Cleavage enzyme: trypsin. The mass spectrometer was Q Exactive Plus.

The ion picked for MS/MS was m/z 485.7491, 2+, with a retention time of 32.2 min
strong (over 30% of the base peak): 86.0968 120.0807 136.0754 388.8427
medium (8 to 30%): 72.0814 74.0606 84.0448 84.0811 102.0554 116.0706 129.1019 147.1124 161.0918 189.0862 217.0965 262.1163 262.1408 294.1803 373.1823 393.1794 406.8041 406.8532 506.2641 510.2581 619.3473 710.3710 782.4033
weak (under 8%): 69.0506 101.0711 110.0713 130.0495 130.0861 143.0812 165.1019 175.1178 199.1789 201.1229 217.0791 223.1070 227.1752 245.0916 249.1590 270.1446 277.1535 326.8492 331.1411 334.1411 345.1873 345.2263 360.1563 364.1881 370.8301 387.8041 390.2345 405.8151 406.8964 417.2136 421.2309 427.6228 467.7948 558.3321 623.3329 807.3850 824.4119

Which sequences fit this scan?
TSYILMDK
Confidence: confident, 99%
Other candidates: none found

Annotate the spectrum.
74.0606 -> a(1), 84.0811 -> imm(K-NH3), 86.0968 -> imm(L/I), 129.1019 -> y(1)-H2O, 130.0861 -> y(1)-NH3, 136.0754 -> imm(Y), 147.1124 -> y(1), 161.0918 -> a(2), 189.0862 -> b(2), 262.1408 -> y(2), 334.1411 -> b(3)-H2O, 360.1563 -> int(LMD), 364.1881 -> int(SYI), 393.1794 -> y(3), 506.2641 -> y(4), 619.3473 -> y(5), 782.4033 -> y(6)

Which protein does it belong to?
Glutathione synthetase (gss, P35668), residues 393 to 400 (shared; other genes: 1).